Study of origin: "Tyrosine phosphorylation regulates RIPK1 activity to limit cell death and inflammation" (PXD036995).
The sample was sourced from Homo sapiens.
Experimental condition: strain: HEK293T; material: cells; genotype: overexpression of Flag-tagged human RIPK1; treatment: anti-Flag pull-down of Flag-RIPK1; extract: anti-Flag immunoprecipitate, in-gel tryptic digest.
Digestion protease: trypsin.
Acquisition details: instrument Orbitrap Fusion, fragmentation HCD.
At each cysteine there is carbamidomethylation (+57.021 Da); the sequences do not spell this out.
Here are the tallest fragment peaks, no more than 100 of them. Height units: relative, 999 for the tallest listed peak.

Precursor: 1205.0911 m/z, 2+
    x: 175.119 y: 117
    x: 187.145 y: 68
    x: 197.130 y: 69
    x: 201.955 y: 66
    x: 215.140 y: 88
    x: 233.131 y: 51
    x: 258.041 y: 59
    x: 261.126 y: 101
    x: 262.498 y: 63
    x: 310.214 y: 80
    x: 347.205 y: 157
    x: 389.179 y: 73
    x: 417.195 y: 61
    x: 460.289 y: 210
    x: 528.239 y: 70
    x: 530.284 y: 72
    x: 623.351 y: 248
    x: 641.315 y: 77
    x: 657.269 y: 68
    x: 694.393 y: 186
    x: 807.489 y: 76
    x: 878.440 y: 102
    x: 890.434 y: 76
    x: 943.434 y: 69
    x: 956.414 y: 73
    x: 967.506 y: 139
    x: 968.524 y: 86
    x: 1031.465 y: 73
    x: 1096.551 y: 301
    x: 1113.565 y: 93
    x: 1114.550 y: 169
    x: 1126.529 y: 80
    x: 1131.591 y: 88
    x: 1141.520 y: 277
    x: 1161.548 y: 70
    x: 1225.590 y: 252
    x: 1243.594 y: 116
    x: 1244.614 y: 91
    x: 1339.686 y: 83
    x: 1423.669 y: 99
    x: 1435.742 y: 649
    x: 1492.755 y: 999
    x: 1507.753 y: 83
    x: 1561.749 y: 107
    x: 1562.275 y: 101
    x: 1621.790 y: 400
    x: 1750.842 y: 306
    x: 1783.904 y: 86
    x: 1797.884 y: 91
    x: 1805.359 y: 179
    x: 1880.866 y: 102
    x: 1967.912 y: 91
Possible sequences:
* LTLDSEEEGPLEECLAYLTAR [firm]
PTMs: only the fixed ones; Molecular formula: C103H165N25O39S; Precursor error: +10.8 ppm; Explained intensity: 59%; Bond coverage: 14 of 20; Protein: FAD synthase (FLAD1, Q8NFF5); Location: 325-345; Organism: Homo sapiens
Ions assigned:
y1+	175.119
a2+	187.145
b2-H2O+	197.130
b2+	215.140
b3-H2O+	310.214
y3+	347.205
y4+	460.289
b5+	530.284
y5+	623.351
b6-H2O+	641.315
y6+	694.393
b9-H2O+	956.414
y8+	967.506
y9+	1096.551
y10+	1225.590
y12+	1435.742
y13+	1492.755
y14+	1621.790
y15+	1750.842